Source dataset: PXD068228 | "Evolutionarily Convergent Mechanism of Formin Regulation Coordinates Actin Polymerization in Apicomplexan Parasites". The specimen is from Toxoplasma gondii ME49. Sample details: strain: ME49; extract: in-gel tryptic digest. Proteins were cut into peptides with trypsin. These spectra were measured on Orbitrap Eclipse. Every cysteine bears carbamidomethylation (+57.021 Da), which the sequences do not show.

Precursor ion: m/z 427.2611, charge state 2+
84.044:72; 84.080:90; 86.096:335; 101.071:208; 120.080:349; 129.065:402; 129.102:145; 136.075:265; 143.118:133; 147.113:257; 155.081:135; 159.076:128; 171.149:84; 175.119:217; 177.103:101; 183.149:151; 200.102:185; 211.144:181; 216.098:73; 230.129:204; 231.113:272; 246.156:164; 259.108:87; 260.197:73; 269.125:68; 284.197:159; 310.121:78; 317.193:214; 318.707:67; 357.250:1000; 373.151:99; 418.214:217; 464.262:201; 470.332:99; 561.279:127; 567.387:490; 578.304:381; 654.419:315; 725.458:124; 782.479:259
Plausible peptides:
- AGASPLPLK [99%]
Modifications: none | Calculated mass: 852.5069 Da | Error: +0.9 ppm | Bonds covered: 8 of 8 | Protein: DEAD/DEAH box helicase domain-containing protein (TGME49_203220, S8F605) | Residues: 326-334 | Measured neutral mass: 852.508 Da
What each peak is: [(147.113, "y1 +K"), (260.197, "y2 +L"), (357.250, "y3 +P"), (470.332, "y4 +L"), (567.387, "y5 +P"), (284.197, "y5 2+"), (654.419, "y6 +S"), (725.458, "y7 +A"), (782.479, "y8 +G"), (129.065, "b2 +AG"), (200.102, "b3 +A"), (129.102, "y1-H2O"), (318.707, "y6-H2O 2+"), (269.125, "b4-H2O"), (101.071, "a2"), (159.076, "internal AS"), (183.149, "internal PL-CO"), (211.144, "internal PL"), (216.098, "internal GAS"), (84.080, "immonium K-NH3"), (86.096, "immonium L/I")]